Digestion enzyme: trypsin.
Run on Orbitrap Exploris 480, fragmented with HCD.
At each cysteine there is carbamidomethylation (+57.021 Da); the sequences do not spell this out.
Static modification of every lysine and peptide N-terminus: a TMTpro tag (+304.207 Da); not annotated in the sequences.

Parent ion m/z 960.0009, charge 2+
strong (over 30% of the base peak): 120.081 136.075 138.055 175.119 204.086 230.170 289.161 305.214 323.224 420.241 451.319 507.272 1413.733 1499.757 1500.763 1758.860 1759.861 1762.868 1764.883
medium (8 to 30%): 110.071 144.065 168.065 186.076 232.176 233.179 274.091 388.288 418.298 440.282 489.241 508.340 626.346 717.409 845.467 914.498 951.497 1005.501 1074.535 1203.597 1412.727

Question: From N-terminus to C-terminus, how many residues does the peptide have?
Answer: The peptide is 14 residues long.

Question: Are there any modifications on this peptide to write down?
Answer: No reportable modification.

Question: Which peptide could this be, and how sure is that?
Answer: DSPIQCIQAIAENR, 0.99

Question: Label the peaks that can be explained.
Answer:
y1 175.119
y2 289.161
y4 489.241
y8 914.498
y9 1074.535
y12 1412.727
y13 1499.757
b1 420.241
b2 507.272
b4 717.409
b5 845.467
b6 1005.501
b10-NH3 1413.733
tag ion 305.214

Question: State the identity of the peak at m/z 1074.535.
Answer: The peak at m/z 1074.535 is assigned to y9, which represents the last 9 residues (CIQAIAENR), charge 1+.